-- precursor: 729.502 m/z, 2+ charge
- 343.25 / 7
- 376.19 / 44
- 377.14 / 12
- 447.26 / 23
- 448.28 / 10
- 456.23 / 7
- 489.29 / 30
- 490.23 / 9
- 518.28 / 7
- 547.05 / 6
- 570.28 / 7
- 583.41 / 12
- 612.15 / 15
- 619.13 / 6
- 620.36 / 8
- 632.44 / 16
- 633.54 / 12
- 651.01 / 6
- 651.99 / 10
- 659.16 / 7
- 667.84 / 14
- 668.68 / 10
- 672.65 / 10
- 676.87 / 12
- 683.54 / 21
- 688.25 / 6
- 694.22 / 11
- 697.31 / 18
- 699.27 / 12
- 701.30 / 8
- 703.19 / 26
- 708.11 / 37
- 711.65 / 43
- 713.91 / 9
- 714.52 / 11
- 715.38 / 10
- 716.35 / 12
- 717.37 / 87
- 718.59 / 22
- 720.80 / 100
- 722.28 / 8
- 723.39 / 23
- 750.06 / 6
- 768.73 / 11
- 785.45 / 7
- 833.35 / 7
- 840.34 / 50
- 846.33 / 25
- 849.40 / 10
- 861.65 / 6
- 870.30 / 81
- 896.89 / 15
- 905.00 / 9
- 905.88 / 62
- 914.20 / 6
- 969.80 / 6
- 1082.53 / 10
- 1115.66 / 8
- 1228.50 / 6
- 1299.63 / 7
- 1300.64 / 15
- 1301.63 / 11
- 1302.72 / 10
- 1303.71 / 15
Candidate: [TMT6plex]-IIRPIFLK[TMT6plex] - favoured, 75% or [TMT6plex]-LLRPLFIK[TMT6plex] - outside chance, 10%
Peaks accounted for, taking the likeliest candidate: 343.25 -> b1, 376.19 -> y1, 377.14 -> y1 isotope, 456.23 -> b2, 489.29 -> y2, 490.23 -> y2 isotope, 612.15 -> b3, 619.13 -> y3-NH3, 720.80 -> p-H2O²⁺, 846.33 -> y5, 1082.53 -> b7, 1115.66 -> y7

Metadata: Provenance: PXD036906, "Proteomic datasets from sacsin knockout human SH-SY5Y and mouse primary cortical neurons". Sampled organism(s): Mus musculus. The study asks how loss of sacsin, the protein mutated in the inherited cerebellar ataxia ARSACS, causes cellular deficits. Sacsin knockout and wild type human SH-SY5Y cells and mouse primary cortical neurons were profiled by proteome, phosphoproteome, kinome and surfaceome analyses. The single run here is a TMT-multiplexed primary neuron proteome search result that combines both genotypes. Digestion was done with trypsin. Precursor fragmentation: CID. Fragment tolerance: 0.5 m/z.